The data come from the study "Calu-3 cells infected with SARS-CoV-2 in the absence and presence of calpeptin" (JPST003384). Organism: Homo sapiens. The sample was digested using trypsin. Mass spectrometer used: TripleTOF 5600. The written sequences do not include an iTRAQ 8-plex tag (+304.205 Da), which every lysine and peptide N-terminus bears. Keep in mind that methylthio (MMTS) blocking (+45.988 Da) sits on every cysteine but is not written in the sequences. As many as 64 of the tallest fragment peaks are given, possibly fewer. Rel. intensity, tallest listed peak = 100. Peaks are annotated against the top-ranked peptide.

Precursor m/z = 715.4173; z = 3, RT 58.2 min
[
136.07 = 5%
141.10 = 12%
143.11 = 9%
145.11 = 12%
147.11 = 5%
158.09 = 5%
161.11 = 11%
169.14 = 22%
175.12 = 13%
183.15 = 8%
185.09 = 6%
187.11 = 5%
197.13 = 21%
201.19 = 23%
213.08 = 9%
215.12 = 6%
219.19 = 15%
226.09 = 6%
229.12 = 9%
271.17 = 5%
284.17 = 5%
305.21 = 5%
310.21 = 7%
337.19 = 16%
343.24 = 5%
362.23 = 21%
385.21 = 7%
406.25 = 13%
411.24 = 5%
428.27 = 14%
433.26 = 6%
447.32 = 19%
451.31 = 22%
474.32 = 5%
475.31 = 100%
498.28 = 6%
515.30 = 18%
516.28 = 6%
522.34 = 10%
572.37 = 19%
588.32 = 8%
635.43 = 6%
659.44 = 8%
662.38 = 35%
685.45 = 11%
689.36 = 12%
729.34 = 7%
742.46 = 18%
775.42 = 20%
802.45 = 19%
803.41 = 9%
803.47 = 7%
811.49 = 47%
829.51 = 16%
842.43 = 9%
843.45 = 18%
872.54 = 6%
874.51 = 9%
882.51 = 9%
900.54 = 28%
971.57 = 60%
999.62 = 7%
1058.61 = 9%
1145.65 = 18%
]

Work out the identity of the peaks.
158.09 → y1-NH3
175.12 → y1
185.09 → internal SP
215.12 → y2-NH3
305.21 → tag ion
362.23 → b1
411.24 → y4-NH3
428.27 → y4
447.32 → a2
475.31 → b2
515.30 → y5
572.37 → b3
662.38 → y6
685.45 → b4
742.46 → b5
811.49 → b6-H2O
829.51 → b6
874.51 → y8
900.54 → b7
971.57 → y9
999.62 → b8
1058.61 → y10
1145.65 → y11

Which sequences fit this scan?
1. GLPLGSAVSSPVLFSPVGR, probability 99%

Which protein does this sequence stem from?
Nuclear pore complex protein Nup133 (NUP133, Q8WUM0), residues 36 to 54.

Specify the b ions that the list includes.
b1, b2, b3, b4, b5, b6, b7 and b8.

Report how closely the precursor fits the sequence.
Calc. m/z 715.4175, error -0.3 ppm.